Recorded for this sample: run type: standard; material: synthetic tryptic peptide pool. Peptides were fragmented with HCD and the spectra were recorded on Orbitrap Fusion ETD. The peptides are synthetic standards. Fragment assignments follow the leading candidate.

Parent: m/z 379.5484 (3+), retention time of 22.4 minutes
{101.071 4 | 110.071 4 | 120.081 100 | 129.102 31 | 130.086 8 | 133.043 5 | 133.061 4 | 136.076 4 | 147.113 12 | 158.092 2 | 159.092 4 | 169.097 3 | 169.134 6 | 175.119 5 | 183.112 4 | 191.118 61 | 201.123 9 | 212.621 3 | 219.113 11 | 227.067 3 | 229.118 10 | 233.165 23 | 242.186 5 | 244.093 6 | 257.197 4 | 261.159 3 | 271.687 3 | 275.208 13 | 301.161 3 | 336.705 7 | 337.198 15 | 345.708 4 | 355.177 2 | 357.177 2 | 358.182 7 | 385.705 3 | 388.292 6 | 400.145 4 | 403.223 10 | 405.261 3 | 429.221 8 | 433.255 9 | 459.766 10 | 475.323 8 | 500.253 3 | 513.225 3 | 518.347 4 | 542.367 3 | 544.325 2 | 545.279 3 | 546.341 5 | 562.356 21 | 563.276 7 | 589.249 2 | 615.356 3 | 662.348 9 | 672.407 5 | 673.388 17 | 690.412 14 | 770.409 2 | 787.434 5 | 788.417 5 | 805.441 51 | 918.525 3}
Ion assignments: y1 +K = 147.113, y2 +K = 275.208, y3 +L = 388.292, y4 +S = 475.323, y5 +S = 562.356, y6 +Q = 690.412, y6(2+) = 345.708, y7 +D = 805.441, y7(2+) = 403.223, y8 +I = 918.525, y8(2+) = 459.766, b2 +AF = 219.113, y1-18 = 129.102, y1-17 = 130.086, y2-18 = 257.197, y6-18 = 672.407, y6-17 = 673.388, y6-18(2+) = 336.705, y6-17(2+) = 337.198, y7-18 = 787.434, y7-17 = 788.417, a2 = 191.118, SL-18 internal = 183.112, SL internal = 201.123, ID internal = 229.118, FI-28 internal = 233.165, LK internal = 242.186, DQ internal = 244.093, FI internal = 261.159, IDQ internal = 357.177, immonium Q = 101.071, immonium F = 120.081
First choice: AFIDQSSLKK, confident
Modified residues: none; Molecular formula: C51H85N13O16; Calculated mass: 1135.6237 Da; Error: -0.3 ppm; Matched intensity: 78%